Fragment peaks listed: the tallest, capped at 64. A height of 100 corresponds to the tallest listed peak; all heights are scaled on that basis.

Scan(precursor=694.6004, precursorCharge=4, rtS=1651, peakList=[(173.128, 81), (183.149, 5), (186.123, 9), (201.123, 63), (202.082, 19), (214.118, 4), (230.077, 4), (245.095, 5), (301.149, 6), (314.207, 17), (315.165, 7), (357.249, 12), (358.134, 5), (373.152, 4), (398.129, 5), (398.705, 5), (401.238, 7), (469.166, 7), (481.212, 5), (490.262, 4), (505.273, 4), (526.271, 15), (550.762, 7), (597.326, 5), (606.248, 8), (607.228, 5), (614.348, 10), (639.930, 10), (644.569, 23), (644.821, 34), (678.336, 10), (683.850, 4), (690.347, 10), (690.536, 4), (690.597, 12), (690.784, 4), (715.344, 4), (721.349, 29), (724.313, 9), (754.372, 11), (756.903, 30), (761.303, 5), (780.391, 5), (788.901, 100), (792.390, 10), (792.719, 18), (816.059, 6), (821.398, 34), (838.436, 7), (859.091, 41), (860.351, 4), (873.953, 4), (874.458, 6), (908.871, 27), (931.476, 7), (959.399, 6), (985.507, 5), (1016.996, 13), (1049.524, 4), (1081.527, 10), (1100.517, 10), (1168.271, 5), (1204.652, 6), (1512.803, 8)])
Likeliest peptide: SLLSNVEGDNAVPM[Oxidation]QHNNRPTQPLK, probable, 90%
Mass error: -1.6 ppm; Matched intensity: 82%; Bonds covered: 11 of 24; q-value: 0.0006; Measured neutral mass: 2774.372 Da; Residues the ladder does not order: S1-L2, G8-N10, P13-Q15, H16-Q22, P23-K25
Interpreted peaks: y(3) +PLK at 357.249, y(10) at 1204.652, y(13)^2 +PM[Oxidation]Q at 788.901, y(13)^3 at 526.271, y(14)^2 +V at 838.436, y(15)^2 +A at 873.953, y(18)^2 +GDN at 1016.996, y(18)^3 at 678.336, y(19)^2 +E at 1081.527, y(19)^3 at 721.349, y(20)^3 +V at 754.372, y(21)^3 +N at 792.390, y(22)^3 +S at 821.398, y(23)^3 +L at 859.091, y(23)^4 at 644.569, b(2) +SL at 201.123, b(3) +L at 314.207, b(4) +S at 401.238, b(6) +NV at 614.348, b(11) at 1100.517, y(13)-CH4SO at 1512.803, y(13)-CH4SO^2 at 756.903, y(13)-NH3^2 at 780.391, y(19)-CH4SO^2 at 1049.524, b(6)-NH3 at 597.326, a(2) at 173.128, precursor-NH3^4 at 690.347, int NV-CO at 186.123, int SN at 202.082, int NV at 214.118, int DN at 230.077, int PM[Oxidation] at 245.095, int SNV at 301.149, int LSN at 315.165, int GDNA at 358.134, int PM[Oxidation]Q at 373.152, y(23)^4 iso1 at 644.821, precursor-NH3^4 iso1 at 690.597, y(21)^3 iso1 at 792.719, y(15)^2 iso1 at 874.458

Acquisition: Peptides were produced with trypsin as the protease. Spectra were acquired by HCD fragmentation.